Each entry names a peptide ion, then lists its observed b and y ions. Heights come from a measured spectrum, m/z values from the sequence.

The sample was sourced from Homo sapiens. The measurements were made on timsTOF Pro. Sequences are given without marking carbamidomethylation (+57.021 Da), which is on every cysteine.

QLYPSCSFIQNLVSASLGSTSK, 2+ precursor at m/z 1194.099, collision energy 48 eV
405.213   100 "b3" / 479.246   28 "y5" / 592.330   85 "y6" / 836.361   59 "b7" / 837.431   75 "y9" / 936.500   73 "y10" / 1163.627   66 "y12"

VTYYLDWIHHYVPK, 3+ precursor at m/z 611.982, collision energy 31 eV
244.166   74 "y2" / 322.182   11 "y5++" / 343.234   26 "y3" / 364.187   17 "b3" / 390.711   31 "y6++" / 447.253   40 "y7++" / 506.297   17 "y4" / 527.250   11 "b4"
540.293   17 "y8++" / 597.806   55 "y9++" / 640.334   6 "b5" / 643.356   39 "y5" / 654.348   83 "y10++" / 664.825   2 "b10++" / 735.880   96 "y11++" / 746.356   34 "b11++"
755.361   14 "b6" / 780.415   69 "y6" / 795.891   35 "b12++" / 817.412   100 "y12++" / 844.417   14 "b13++" / 867.936   49 "y13++" / 893.499   46 "y7" / 941.440   9 "b7"
1079.578   23 "y8" / 1194.605   21 "y9" / 1307.690   11 "y10" / 1470.753   10 "y11" / 1491.706   11 "b11"

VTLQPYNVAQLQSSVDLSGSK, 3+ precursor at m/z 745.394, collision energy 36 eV
291.166   43 "y3" / 314.207   22 "b3" / 353.193   22 "y7++" / 378.198   53 "y4" / 442.266   49 "b4" / 491.282   48 "y5" / 504.254   43 "y10++" / 539.319   22 "b5"
560.796   32 "y11++" / 606.309   73 "y6" / 624.825   52 "y12++" / 702.382   53 "b6" / 705.378   76 "y7" / 709.878   20 "y14++" / 766.899   33 "y15++" / 792.410   70 "y8"
816.425   65 "b7" / 848.431   38 "y16++" / 879.442   84 "y9" / 896.957   46 "y17++" / 915.493   50 "b8" / 986.531   49 "b9" / 1007.500   100 "y10" / 1017.529   37 "y19++"
1114.589   18 "b10" / 1120.584   69 "y11" / 1227.673   29 "b11" / 1248.643   20 "y12" / 1319.680   3 "y13" / 1532.792   15 "y15"